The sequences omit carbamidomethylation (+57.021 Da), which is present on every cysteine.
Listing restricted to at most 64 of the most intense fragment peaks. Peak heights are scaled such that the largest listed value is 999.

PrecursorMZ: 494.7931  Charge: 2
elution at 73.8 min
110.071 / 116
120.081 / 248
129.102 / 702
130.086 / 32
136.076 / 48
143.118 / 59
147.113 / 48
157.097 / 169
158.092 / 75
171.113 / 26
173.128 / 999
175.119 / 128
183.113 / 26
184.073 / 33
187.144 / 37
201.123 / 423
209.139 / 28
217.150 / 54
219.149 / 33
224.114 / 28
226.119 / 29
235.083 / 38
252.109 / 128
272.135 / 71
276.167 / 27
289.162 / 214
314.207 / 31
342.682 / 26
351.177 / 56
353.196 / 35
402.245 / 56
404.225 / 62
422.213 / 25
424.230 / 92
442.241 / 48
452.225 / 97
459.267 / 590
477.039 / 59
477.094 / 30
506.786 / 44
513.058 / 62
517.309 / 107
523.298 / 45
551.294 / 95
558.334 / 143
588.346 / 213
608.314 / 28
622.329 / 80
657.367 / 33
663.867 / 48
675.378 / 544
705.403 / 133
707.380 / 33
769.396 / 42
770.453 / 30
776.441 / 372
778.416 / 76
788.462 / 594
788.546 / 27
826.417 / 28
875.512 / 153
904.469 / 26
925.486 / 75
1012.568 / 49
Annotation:
ion	m/z
y1-NH3	158.092
a2	173.128
y1	175.119
b2-H2O	183.113
b2	201.123
y2	276.167
b3	314.207
y3	404.225
y4	517.309
y5	588.346
y6-H2O	657.367
y6	675.378
y7-H2O	770.453
y7	788.462
Possible identities:
1. SILSALQTR | 99%
Elemental formula: C42H77N13O14
Calculated mass: 987.5713 Da
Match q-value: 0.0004
Protein match: Glucosidase 2 subunit beta (A0A0F7SVF7)
Location: 220-228
Species: Phaffia rhodozyma
Precursor neutral mass: 987.572 Da
Residues whose order the peaks leave open: S1-I2
Another precursor seems to contribute: GVSINHVAFVGIGGR (3+), giving b2 157.097, y3 289.162, y4 402.245, y5 459.267, y6 558.334, b6 608.314, y7 705.403, b7 707.380, y8 776.441, b8 778.416, y9 875.512, b9 925.486, y10 1012.568

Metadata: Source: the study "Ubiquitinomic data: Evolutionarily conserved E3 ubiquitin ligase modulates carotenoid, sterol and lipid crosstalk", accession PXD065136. The sample was prepared from Phaffia rhodozyma. Digestion enzyme: trypsin. Mass spectrometer Q Exactive HF-X, fragmentation HCD.